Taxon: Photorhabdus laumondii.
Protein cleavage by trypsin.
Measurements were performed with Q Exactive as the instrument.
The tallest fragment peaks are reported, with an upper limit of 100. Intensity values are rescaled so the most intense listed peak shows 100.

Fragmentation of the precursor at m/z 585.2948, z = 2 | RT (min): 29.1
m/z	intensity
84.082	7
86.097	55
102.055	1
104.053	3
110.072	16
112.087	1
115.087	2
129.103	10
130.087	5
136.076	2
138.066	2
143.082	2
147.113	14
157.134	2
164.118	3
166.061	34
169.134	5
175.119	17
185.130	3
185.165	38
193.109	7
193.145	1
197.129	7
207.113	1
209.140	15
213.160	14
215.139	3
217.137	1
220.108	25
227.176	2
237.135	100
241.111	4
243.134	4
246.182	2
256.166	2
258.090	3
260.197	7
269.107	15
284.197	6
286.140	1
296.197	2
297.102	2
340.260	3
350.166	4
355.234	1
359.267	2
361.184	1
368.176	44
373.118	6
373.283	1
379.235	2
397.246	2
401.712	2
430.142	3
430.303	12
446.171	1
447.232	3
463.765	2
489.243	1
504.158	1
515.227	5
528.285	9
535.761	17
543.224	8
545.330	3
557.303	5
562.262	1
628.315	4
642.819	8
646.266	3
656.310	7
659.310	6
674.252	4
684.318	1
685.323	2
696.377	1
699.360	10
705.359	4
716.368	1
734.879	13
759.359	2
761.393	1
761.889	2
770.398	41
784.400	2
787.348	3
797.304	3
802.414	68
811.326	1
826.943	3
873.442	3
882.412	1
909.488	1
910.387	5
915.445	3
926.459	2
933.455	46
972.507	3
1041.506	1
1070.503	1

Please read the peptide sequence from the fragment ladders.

The precursor appears at m/z 585.2948 with charge 2+; its neutral mass is 1168.575 Da.

y ions, from the C-terminus, starting at water plus a proton (19.018):
y1 147.113: +128.095 = K
y2 260.197: +113.084 = L/I
y3 373.283: +113.086 = L/I
y4 430.303: +57.020 = G
y5 545.330: +115.027 = D
y6 705.359: +160.029 = C(+57.02)
y7 802.414: +97.055 = P
y8 933.455: +131.041 = M
Taking the last y ion from MH+ leaves 236.13 = maybe H + V; order not shown

b ladder, read from the N-terminal end, beginning with a proton (1.007):
b2 237.135: +236.128 = maybe H + V; order not shown
b3 368.176: +131.041 = M
b 797.304: +429.128 = residues not identified by this step
b 910.387: +113.083 = L/I
What remains between the final b ion and the whole peptide (MH+, less water)? 241.18 = maybe K + L/I; order not shown

These singly charged ions give only part of the sequence: <236.128>MPC[Carbamidomethyl]DGLLK. L stands for leucine or isoleucine, which have the same mass.

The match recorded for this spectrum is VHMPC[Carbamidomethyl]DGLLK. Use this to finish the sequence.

VH weighs 236.127, for the gap of 236.128.
Calculated mass 1168.573 Da; observed 1168.575 Da.

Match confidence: 99%
Matched peaks: imm(K-NH3) = 84.082; imm(L/I) = 86.097; imm(M) = 104.053; imm(H) = 110.072; y1-H2O = 129.103; y1-NH3 = 130.087; y1 = 147.113; a2 = 209.140; int. LL = 227.176; b2 = 237.135; int. HM-CO = 241.111; int. PC[Carbamidomethyl] = 258.090; y2 = 260.197; int. HM = 269.107; int. GLL = 284.197; int. DGL = 286.140; b3-H2O = 350.166; b3 = 368.176; int. PC[Carbamidomethyl]D = 373.118; y3 = 373.283; y7(2+) = 401.712; int. PC[Carbamidomethyl]DG = 430.142; y4 = 430.303; int. C[Carbamidomethyl]DGL = 446.171; int. MPC[Carbamidomethyl]D = 504.158; y9(2+) = 535.761; int. PC[Carbamidomethyl]DGL = 543.224; y5 = 545.330; int. PC[Carbamidomethyl]DGLL = 656.310; y6 = 705.359; y7-H2O = 784.400; b7 = 797.304; y7 = 802.414; b8 = 910.387; y8-H2O = 915.445; y8 = 933.455